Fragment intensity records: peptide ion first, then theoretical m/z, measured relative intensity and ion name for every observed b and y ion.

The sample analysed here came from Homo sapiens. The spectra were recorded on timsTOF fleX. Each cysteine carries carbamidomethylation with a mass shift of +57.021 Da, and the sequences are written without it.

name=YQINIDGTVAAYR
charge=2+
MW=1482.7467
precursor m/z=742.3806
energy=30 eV
292.129 78 b2; 338.182 68 y2; 405.213 54 b3; 737.394 100 y7; 1079.548 49 y10;
1192.632 38 y11

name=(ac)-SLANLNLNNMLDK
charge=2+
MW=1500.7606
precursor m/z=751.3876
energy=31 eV
243.134 100 b2; 314.171 67 b3; 375.224 53 y3; 734.350 89 y6; 847.434 60 y7;
961.477 42 y8; 1259.641 42 y11

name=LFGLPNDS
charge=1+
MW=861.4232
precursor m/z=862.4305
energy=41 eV
318.181 26 b3; 335.120 25 y3; 431.265 12 b4; 432.173 100 y4; 545.257 23 y5;
602.278 19 y6; 642.361 24 b6; 749.346 30 y7; 757.388 14 b7

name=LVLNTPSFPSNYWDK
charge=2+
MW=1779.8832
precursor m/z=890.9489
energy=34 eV
262.140 58 y2; 448.219 43 y3; 541.334 89 b5; 725.419 68 b7; 872.488 94 b8;
909.410 100 y7; 1056.479 65 y8; 1240.563 11 y10; 1341.611 27 y11

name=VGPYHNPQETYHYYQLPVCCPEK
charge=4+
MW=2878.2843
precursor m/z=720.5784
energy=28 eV
373.208 30 y3; 445.199 70 y7^2; 447.217 30 b8^2; 501.741 60 y8^2; 533.239 39 y4;
643.794 30 b11^2; 668.315 17 b6; 693.269 21 y5; 792.338 33 y6; 875.386 42 b14^2;
889.391 100 y7; 939.416 50 b15^2; 995.958 46 b16^2; 1002.475 34 y8; 1094.018 16 b18^2;
1106.495 84 y17^2; 1130.533 10 y9

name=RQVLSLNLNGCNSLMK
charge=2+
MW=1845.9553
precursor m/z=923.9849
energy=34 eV
478.269 42 y4; 592.312 100 y5; 923.407 50 y8; 924.562 39 b8; 1036.491 51 y9

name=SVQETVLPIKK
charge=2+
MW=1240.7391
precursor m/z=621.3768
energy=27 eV
275.208 55 y2; 444.209 100 b4; 485.345 87 y4; 598.429 62 y5; 798.545 67 y7;
1055.646 42 y9